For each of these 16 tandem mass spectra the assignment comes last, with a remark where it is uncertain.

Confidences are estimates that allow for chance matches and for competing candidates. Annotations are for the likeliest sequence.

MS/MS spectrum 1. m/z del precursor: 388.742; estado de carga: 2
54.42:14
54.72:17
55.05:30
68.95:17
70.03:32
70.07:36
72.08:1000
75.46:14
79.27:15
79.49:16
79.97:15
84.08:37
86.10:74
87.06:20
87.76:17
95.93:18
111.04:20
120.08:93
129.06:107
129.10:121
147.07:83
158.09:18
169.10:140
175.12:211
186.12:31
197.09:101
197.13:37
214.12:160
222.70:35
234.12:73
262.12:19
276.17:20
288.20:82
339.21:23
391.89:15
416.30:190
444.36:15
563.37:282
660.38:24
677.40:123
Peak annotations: y1 +R = 175.12, y4 +KLF = 563.37, y6 +GG = 677.40, y6^2 = 339.21, b3 +VGG = 214.12, y1-17 = 158.09, y6-17 = 660.38, a2 = 129.10, a3 = 186.12, Imm-V = 72.08, Imm-K-17 = 84.08, Imm-L/I = 86.10, Imm-F = 120.08
Best match: VGGKLFR (about even, 40%)

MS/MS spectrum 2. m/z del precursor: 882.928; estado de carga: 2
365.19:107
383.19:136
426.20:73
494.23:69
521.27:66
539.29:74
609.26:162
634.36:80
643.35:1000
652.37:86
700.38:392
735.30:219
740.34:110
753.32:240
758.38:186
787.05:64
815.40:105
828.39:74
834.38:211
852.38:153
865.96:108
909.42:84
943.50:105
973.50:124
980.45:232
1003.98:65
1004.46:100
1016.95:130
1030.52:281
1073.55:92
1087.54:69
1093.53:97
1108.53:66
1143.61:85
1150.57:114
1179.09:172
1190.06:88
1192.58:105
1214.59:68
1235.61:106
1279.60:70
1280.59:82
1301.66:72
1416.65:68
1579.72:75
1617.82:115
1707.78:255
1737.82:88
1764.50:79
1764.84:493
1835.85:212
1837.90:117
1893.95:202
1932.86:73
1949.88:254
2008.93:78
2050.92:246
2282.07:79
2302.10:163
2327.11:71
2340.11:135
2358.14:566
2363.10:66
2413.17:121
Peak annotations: b7-17 = 753.32
Best match: QPSGRDESLKEYAER (less likely, 35%)

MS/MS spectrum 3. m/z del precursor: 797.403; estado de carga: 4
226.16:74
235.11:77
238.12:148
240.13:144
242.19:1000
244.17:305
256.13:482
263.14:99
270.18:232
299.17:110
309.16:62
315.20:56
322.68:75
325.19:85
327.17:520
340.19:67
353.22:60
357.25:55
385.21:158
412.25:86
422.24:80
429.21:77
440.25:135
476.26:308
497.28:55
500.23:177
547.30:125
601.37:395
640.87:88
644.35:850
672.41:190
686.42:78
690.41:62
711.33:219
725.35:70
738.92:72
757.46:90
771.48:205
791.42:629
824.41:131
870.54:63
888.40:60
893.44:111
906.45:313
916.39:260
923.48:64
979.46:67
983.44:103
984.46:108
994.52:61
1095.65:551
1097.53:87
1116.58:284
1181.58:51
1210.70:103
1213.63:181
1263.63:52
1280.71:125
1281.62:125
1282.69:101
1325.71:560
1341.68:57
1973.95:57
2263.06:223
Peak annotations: y4 = 476.26, y5 +A = 547.30, y6 +P = 644.35, y6^2 = 322.68, y7 +F = 791.42, y8 +D = 906.45, y10 +PL = 1116.58, y11 +P = 1213.63, y13 +AG = 1341.68, y22 = 2263.06, y23^2 +V = 1181.58, b3 +SPA = 256.13, b4 +A = 327.17, b5 +L = 440.25, b6 +G = 497.28, b21 = 1973.95, b3-18 = 238.12, b4-18 = 309.16, b5-18 = 422.24, b26-17^2 = 1263.63, a4 = 299.17, a5 = 412.25, int PAA = 240.13, int PAAL = 353.22
Best match: SPAALGLTNVAGGEKVNIDAGPPLDFPAPFGR, carrying a calcium ion in place of two protons (+37.947 Da) at an undetermined site (about even, 40%)

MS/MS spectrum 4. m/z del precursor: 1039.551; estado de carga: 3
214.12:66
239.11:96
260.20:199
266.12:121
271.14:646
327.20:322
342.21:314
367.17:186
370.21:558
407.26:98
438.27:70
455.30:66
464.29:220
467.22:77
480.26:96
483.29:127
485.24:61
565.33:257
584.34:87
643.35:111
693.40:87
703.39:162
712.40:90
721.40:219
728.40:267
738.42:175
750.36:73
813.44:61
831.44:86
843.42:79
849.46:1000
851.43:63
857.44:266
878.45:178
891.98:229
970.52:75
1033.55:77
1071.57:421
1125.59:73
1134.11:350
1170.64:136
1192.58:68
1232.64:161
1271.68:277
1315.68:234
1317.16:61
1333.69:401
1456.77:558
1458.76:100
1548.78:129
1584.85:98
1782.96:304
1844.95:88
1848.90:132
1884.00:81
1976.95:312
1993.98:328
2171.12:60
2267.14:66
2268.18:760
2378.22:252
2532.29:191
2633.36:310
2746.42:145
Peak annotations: y2 +LK = 260.20, y3 +F = 407.26, y4 +G = 464.29, y5 +T = 565.33, y6 +Y = 728.40, y7 +E = 857.44, y8 +I = 970.52, y9 +T = 1071.57, y10 +V = 1170.64, y11 +T = 1271.68, y13 +GQ = 1456.77, y14 +K = 1584.85, y16 +PT = 1782.96, y16^2 = 891.98, y17 +T = 1884.00, y22^2 = 1134.11, y24 +HQ = 2532.29, y25 +T = 2633.36, y25^2 = 1317.16, y26 +I = 2746.42, b3 +GVN = 271.14, b4 +V = 370.21, b5 +I = 483.29, b6 +T = 584.34, b7 +H = 721.40, b8 +Q = 849.46, b13 = 1232.64, b14 +T = 1333.69, b19 = 1844.95, y22-17^2 = 1125.59, y23-17 = 2378.22, b7-18 = 703.39, b8-18 = 831.44, b14-18 = 1315.68, a4 = 342.21, a5 = 455.30, a7 = 693.40, precursor-17^3 = 1033.55, int VN = 214.12, int TH = 239.11, int HQ = 266.12, int NVI = 327.20, int THQ = 367.17, int ITHQ = 480.26, int PGTGAT = 485.24
Best match: GVNVITHQPGTGATPTKGQTVTIEYTGFLK isolated at M+1 (almost certain, 99%)
Modifications: none; Explained intensity: 78%; Backbone bonds with an ion: 20 of 29; Order not shown by the fragments: G1-N3, P9-A13, P15-T16, G18-Q19, L29-K30

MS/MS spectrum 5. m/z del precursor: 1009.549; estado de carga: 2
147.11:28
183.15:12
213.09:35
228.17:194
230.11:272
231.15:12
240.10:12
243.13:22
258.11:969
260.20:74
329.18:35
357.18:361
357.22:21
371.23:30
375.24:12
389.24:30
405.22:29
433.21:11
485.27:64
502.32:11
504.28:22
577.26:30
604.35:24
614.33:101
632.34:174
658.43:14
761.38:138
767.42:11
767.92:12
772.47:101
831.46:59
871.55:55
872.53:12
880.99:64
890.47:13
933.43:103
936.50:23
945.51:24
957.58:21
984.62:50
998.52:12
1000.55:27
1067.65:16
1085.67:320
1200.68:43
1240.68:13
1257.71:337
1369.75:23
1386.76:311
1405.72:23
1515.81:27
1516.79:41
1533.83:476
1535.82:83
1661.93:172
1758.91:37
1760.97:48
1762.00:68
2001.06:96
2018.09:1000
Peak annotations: y1 +K = 147.11, y2 +L = 260.20, y3 +E = 389.24, y4 +I = 502.32, y5 +R = 658.43, y6 +N = 772.47, y7 +V = 871.55, y8 +L = 984.62, y9 +T = 1085.67, y10 +D = 1200.68, y11 +G = 1257.71, y12 +E = 1386.76, y13 +F = 1533.83, y13^2 = 767.42, y14 +K = 1661.93, y14^2 = 831.46, y15 +V = 1760.97, y15^2 = 880.99, b2 +(cam)-AE = 258.11, b3 +V = 357.18, b4 +K = 485.27, b5 +F = 632.34, b6 +E = 761.38, b8 +GD = 933.43, b13 = 1516.79, b15 +IE = 1758.91, b16^2 +L = 936.50, y3-18 = 371.23, y9-18 = 1067.65, y11-17 = 1240.68, y12-17 = 1369.75, y13-18 = 1515.81, b2-18 = 240.10, b5-18 = 614.33, a2 = 230.11, a3 = 329.18, a5 = 604.35, precursor-18^2 = 1000.55, precursor = 2018.09, int VK = 228.17, int IE = 243.13, int VKF = 375.24, int KFE = 405.22, int EVKF = 504.28, y13^2 isotope = 767.92
Best match: (cam)-AEVKFEGDTLVNRIELK (more likely than not, 75%)

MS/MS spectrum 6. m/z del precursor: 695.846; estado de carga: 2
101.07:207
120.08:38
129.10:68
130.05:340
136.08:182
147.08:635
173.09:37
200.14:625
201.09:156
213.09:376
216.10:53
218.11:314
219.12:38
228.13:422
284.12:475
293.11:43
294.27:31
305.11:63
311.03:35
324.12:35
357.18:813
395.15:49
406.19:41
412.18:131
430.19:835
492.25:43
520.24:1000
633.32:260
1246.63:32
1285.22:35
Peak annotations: y1 +Q = 147.08, y2 +A = 218.11, y4 +PD = 430.19, b2 +(cam)-AV = 228.13, b3 +E = 357.18, b4 +Y = 520.24, b5 +I = 633.32, y1-17 = 130.05, y2-17 = 201.09, y4-18 = 412.18, a1 = 101.07, a2 = 200.14, a4 = 492.25, int PD = 213.09, int SQ = 216.10, int PDA = 284.12, int EY = 293.11, int EYI = 406.19, Imm-Y = 136.08
Best match: (cam)-AVEYILSQPDAQ (more likely than not, 75%)

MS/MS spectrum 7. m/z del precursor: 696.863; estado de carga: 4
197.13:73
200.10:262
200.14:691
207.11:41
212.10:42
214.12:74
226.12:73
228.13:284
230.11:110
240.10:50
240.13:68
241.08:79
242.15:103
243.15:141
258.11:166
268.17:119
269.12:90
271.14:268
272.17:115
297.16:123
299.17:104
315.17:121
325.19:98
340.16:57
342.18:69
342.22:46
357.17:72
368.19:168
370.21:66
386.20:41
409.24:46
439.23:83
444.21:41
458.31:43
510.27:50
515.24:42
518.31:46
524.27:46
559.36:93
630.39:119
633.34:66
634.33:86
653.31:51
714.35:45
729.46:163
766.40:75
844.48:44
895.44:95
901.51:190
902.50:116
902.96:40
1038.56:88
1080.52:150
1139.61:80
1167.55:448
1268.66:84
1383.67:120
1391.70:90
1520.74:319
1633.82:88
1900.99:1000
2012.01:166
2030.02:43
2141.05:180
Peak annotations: y4 = 458.31, y5 +T = 559.36, y6 +A = 630.39, y7 +V = 729.46, y8 +D = 844.48, y9 +G = 901.51, y10 +H = 1038.56, y11 +T = 1139.61, y12 +E = 1268.66, y13 +D = 1383.67, y14 +H = 1520.74, y15 +L = 1633.82, y18 +PGL = 1900.99, y18^3 = 634.33, y19 +E = 2030.02, b3 +VAA = 242.15, b4 +G = 299.17, b5 +A = 370.21, y19-18 = 2012.01, y20-17 = 2141.05, b7-18 = 510.27, a5 = 342.22, int AAG = 200.10, int AAS-18 = 212.10, int AAS = 230.11, int PGL = 268.17, int AAGA = 271.14, int SVQ-18 = 297.16, int SVQ = 315.17, int VQE = 357.17, int ASVQ = 386.20, int SVQE = 444.21, int PGLLH = 518.31, int PGLLHD = 633.34
Best match: VAAGAASVQEPGLLHDETHGDVATAVIR (almost certain, 99%)
Modifications: none; Explained intensity: 56%; Backbone bonds with an ion: 17 of 27; Order not shown by the fragments: V1-A3, A6-Q9, P11-L13, A25-R28

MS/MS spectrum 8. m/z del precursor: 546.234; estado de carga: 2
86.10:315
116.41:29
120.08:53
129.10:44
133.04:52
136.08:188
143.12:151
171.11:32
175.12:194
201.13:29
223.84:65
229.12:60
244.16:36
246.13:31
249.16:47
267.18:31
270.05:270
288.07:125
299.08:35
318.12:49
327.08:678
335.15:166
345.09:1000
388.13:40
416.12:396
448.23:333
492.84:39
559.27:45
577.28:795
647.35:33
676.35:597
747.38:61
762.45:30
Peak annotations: y1 +R = 175.12, y2 +C(cam) = 335.15, y3 +L = 448.23, y4 +E = 577.28, y5 +V = 676.35, y6 +A = 747.38, b3 +C(pyrocam)GS = 288.07, b4 +G = 345.09, b5 +A = 416.12, y2-17 = 318.12, y4-18 = 559.27, b3-18 = 270.05, b4-18 = 327.08, a5 = 388.13, int AV-28 = 143.12, int AV = 171.11, int VE-28 = 201.13, int VE = 229.12, Imm-L/I = 86.10, Imm-C(cam) = 133.04
Best match: C(pyrocam)GSGAVELC(cam)R (more likely than not, 70%)

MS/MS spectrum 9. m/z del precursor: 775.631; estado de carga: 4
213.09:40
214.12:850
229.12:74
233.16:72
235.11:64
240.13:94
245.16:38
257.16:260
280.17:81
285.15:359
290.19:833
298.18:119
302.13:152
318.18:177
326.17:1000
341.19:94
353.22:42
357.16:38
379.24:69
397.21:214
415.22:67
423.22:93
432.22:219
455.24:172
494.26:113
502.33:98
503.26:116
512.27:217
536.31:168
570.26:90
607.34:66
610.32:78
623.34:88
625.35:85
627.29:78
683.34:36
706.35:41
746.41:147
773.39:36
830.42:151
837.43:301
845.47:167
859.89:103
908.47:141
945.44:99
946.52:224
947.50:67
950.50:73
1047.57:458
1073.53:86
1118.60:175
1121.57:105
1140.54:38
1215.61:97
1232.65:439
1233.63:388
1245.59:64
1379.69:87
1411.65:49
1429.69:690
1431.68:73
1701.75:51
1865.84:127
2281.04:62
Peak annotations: y2 +H(cam)K = 341.19, y3 +N = 455.24, y4 +D = 570.26, y5 +L = 683.34, y6 +F = 830.42, y7 +D = 945.44, y8 +K = 1073.53, y11 +PVC(cam) = 1429.69, y14^2 +SSD = 859.89, y15 +F = 1865.84, y19^2 = 1140.54, y21^2 +PI = 1245.59, b3 +GGV = 214.12, b4 +A = 285.15, b7 +PLD = 610.32, b12 = 1121.57, y11-18 = 1411.65, y11-18^2 = 706.35, y14-17 = 1701.75, a4 = 257.16, int PIS-18 = 280.17, int PIS = 298.18, int SVD = 302.13, int PLD = 326.17, int PVC(cam) = 357.16, int APLD = 397.21, int ISVD = 415.22, int PLDP = 423.22, int PISVD = 512.27, int PLDPI = 536.31, int PLDPIS = 623.34, int PISVDL = 625.35
Best match: GGVAPLDPISVDLFSSDPVC(cam)KDFLDNH(cam)K (more likely than not, 70%)

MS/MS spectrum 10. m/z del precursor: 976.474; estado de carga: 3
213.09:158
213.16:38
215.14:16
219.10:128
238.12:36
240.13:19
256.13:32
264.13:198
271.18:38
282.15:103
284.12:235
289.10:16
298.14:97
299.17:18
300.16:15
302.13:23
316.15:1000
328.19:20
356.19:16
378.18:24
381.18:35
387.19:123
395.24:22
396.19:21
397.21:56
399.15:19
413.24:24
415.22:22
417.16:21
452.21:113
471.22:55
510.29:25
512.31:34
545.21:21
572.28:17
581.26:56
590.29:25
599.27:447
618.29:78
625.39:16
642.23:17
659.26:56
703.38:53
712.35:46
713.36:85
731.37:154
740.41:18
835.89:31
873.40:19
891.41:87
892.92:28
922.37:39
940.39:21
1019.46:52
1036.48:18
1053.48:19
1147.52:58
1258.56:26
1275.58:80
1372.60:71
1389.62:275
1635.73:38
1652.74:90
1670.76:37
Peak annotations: y2 +AE = 219.10, y3 +P = 316.15, y4 +A = 387.19, y6 +PD = 599.27, y7 +L = 712.35, b4 = 299.17, b5 +G = 356.19, b6 +D = 471.22, b7 +F = 618.29, b8 +I = 731.37, b9 +C(cam) = 891.41, b10 +Q = 1019.46, b11 +Q = 1147.52, b12 +Q = 1275.58, b13 +N = 1389.62, y3-18 = 298.14, y6-18 = 581.26, b8-18 = 713.36, b9-18 = 873.40, b12-17 = 1258.56, b13-17 = 1372.60, b16-18 = 1670.76, a4 = 271.18, a7 = 590.29, a8 = 703.38, int PD = 213.09, int IV = 213.16, int TI = 215.14, int APA = 240.13, int PTT-18 = 282.15, int PDA = 284.12, int C(cam)Q = 289.10, int PTT = 300.16, int PDAP = 381.18, int LPDA = 397.21, int PTTI = 413.24, int VIDS = 415.22, int C(cam)QQ = 417.16, int PDAPA = 452.21, int PTTIV = 512.31, int C(cam)QQQ = 545.21, int PTTIVI = 625.39
Best match: AGGLGDFIC(cam)QQQNPTTIVIDSLPDAPAE (almost certain, 99%)
Modifications: carbamidomethylation on C9; Explained intensity: 83%; Backbone bonds with an ion: 15 of 27; Order not shown by the fragments: A1-L4, P14-S21, P23-D24, A27-E28

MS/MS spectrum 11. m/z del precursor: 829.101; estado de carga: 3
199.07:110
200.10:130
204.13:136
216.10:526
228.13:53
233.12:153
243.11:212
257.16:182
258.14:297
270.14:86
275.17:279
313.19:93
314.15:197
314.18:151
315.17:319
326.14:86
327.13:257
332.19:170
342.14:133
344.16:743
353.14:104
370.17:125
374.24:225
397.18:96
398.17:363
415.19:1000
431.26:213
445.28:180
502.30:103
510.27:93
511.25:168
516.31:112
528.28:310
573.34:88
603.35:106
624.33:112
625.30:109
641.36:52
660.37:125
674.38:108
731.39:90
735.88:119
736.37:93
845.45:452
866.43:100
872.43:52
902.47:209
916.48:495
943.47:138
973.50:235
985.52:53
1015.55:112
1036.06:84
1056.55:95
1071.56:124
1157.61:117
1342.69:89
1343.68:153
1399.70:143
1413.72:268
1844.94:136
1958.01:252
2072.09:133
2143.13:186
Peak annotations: y2 +QK = 275.17, y3 +V = 374.24, y4 +A = 445.28, y5 +A = 516.31, y6 +S = 603.35, y7 +A = 674.38, y9 +GN = 845.45, y10 +A = 916.48, y11 +V = 1015.55, y13 +AA = 1157.61, y15 +GE = 1343.68, y18^2 +GHH(cam) = 866.43, y19 +I = 1844.94, y20 +L = 1958.01, y21^2 +I = 1036.06, y22^2 +A = 1071.56, b2 +TN = 216.10, b3 +Q = 344.16, b4 +A = 415.19, b5 +I = 528.28, b6 +L = 641.36, b13 = 1399.70, b14^2 +A = 735.88, b22^2 = 1056.55, y2-18 = 257.16, y2-17 = 258.14, b2-17 = 199.07, b3-18 = 326.14, b3-17 = 327.13, b4-18 = 397.18, b4-17 = 398.17, b5-18 = 510.27, b5-17 = 511.25, b6-17 = 624.33, int QA = 200.10, int VQ = 228.13, int NQ = 243.11, int QAI = 313.19, int NQA = 314.15
Best match: TNQAILIGHH(cam)GEAAVAGNASAAVQK (less likely, 35%); else TNQAILIGH(cam)HGEAAVAGNASAAVQK (less likely, 35%)
Positional isomers that this scan does not fully resolve.

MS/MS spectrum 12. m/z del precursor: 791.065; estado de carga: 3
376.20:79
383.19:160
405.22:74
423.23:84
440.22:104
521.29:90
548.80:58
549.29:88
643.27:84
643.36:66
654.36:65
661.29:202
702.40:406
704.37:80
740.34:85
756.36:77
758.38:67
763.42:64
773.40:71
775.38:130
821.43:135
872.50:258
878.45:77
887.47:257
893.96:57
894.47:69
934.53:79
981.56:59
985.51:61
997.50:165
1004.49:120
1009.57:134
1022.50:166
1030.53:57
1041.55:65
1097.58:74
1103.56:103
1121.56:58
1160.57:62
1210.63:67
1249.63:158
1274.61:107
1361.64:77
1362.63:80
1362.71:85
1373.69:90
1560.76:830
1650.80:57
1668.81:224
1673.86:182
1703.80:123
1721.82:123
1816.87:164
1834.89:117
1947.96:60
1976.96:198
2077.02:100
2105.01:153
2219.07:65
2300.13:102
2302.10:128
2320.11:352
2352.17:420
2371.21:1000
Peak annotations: y3 +EFK = 423.23, y8 = 997.50, y9 +Y = 1160.57, y10 +N = 1274.61, y11 +S = 1361.64, y14 +IGH = 1668.81, y17^2 +FID = 1022.50, b6 = 702.40, b8 +IG = 872.50, b9 +H = 1009.57, b10^2 +S = 548.80, b11 +N = 1210.63, b12 +Y = 1373.69, b15 +TC(cam)S = 1721.82, b16 +I = 1834.89, b17 +I = 1947.96, b18 +E = 2077.02, y3-18 = 405.22, y7-18 = 878.45, y7-17^2 = 440.22, y14-18 = 1650.80, b15-18 = 1703.80, b16-18 = 1816.87, b19-18^2 = 1103.56, a9 = 981.56
Best match: RVAFIDIGHSNYTC(cam)SIIEFK isolated at M+1 (highly likely, 90%)
Modifications: carbamidomethylation on C14; Explained intensity: 33%; Backbone bonds with an ion: 11 of 19; Order not shown by the fragments: R1-A3, F4-D6, I7-G8, T13-S15, F19-K20

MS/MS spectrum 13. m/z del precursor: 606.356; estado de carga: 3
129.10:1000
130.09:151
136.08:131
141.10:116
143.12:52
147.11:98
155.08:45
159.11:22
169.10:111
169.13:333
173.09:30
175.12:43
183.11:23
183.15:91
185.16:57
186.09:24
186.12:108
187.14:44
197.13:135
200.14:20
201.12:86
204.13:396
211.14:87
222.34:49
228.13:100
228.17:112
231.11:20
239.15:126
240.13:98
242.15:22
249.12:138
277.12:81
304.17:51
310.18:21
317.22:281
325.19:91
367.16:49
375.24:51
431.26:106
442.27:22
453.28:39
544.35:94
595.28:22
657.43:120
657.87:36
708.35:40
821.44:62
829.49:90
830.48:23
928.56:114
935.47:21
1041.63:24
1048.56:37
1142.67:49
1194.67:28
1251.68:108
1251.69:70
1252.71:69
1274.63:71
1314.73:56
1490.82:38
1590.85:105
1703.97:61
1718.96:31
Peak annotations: no ion series assigned
Best match: none found

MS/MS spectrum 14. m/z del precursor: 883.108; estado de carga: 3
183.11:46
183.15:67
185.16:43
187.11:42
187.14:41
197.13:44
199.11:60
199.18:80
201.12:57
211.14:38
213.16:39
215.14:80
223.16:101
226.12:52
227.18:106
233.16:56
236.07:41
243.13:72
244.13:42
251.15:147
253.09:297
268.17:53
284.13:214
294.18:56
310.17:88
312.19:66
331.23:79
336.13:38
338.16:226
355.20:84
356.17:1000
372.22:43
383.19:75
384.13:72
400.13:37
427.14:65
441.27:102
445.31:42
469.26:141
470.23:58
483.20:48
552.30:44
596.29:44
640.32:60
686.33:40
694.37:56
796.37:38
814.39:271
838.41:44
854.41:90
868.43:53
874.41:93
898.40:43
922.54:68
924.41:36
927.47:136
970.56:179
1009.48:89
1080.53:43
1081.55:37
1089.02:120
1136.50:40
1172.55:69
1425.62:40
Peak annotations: y3 +ALK = 331.23, y6 +YAE = 694.37, y9 +AED = 1009.48, y10 +Y = 1172.55, y15^2 = 854.41, y20^2 = 1089.02, b3 +AFH = 356.17, b4 +L = 469.26, b3-18 = 338.16, int LPG = 268.17, int PGIS = 355.20
Best match: AFHLPGISDGIIDHYAEDYAEALK isolated at M+2 (highly likely, 90%)
Modifications: none; Explained intensity: 34%; Backbone bonds with an ion: 7 of 23; Order not shown by the fragments: A1-H3, P5-D9, G10-H14, A16-D18, Y19-E21, A22-K24

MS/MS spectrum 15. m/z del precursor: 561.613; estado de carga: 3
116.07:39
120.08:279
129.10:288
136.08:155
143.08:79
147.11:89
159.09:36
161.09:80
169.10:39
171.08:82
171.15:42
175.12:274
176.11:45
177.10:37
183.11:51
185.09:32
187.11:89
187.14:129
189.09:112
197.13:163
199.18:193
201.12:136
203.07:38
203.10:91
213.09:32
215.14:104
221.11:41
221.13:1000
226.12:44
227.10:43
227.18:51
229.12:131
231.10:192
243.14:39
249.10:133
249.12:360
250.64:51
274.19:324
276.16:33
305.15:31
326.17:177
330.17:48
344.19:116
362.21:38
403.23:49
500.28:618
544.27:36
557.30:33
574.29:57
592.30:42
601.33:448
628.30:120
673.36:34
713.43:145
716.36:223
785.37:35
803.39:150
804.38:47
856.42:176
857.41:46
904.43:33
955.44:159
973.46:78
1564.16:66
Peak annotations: y1 +R = 175.12, y2 +V = 274.19, y3 +E = 403.23, y4 +P = 500.28, y4^2 = 250.64, y5 +T = 601.33, y6 +D = 716.36, y7 +S = 803.39, b2 +TF = 249.12, b3 +L = 362.21, b5 +TE = 592.30, y7-18 = 785.37, y9-18 = 973.46, b5-18 = 574.29, b6-18 = 673.36, a2 = 221.13, int ST-28 = 161.09, int VS-18 = 169.10, int ST-18 = 171.08, int VS = 187.11, int LT-28 = 187.14, int ST = 189.09, int LT-18 = 197.13, int EV-28 = 201.12, int SD = 203.07, int TE-28 = 203.10, int TE-18 = 213.09, int LT = 215.14, int PE = 227.10, int EV = 229.12, int TE = 231.10, int PEV = 326.17, int TEV = 330.17, Imm-F = 120.08
Best match: TFLTEVSTSDTPEVR isolated at M+1 (almost certain, 99%)
Modifications: none; Explained intensity: 70%; Backbone bonds with an ion: 10 of 14; Order not shown by the fragments: T1-F2, T4-E5, V6-T8

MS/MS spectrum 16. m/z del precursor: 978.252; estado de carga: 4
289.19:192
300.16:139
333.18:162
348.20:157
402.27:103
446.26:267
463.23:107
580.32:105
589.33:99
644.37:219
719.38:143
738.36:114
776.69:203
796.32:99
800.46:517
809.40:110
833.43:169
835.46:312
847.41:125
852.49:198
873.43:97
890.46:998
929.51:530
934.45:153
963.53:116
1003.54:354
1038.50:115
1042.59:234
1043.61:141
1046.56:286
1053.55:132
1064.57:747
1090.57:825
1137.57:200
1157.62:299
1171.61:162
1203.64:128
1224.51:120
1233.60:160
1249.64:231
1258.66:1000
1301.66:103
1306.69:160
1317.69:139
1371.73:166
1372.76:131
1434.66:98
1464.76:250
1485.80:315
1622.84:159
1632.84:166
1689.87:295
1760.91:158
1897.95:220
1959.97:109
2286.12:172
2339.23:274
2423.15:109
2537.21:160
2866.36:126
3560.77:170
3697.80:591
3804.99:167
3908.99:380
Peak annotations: y3 +AAK = 289.19, y4 +L = 402.27, y6 +NQ = 644.37, y8 +GV = 800.46, y9 +E = 929.51, y10 +I = 1042.59, y11 +D = 1157.62, y12 +T = 1258.66, y13 +I = 1371.73, y14 +N = 1485.80, y15 +H = 1622.84, y33 = 3560.77, y34 +H = 3697.80, y35^2 +P = 1897.95, b3 +LPH = 348.20, b4 +D = 463.23, b14 = 1434.66, b19 = 1959.97, b21 +YY = 2286.12, b22 +H = 2423.15, b23 +N = 2537.21, b26 +ITD = 2866.36, b9-18 = 873.43, int EGL = 300.16
Best match: LPHDSGNAVDEEGLKQLGVYYHNITDIEGVNQLAAK isolated at M+2 (highly likely, 90%)
Modifications: none; Explained intensity: 39%; Backbone bonds with an ion: 17 of 35; Order not shown by the fragments: S5-L14, K15-V19, G29-V30, N31-Q32, A34-K36

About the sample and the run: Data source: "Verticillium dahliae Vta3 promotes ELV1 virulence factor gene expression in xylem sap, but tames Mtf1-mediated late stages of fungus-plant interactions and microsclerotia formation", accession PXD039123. This sample is of Verticillium dahliae JR2 origin. The study examines how the transcription factor Vta3 of the tomato wilt fungus Verticillium dahliae controls virulence genes and the regulator Mtf1. For proteomics, GFP-Trap pull-downs from the wild type, a free-GFP strain and a Vta3-GFP strain tested whether Mtf1 co-purifies with Vta3. Peptides were produced with trypsin as the protease. Measured on Q Exactive HF. Note that fragments of known charge are reported as if singly charged.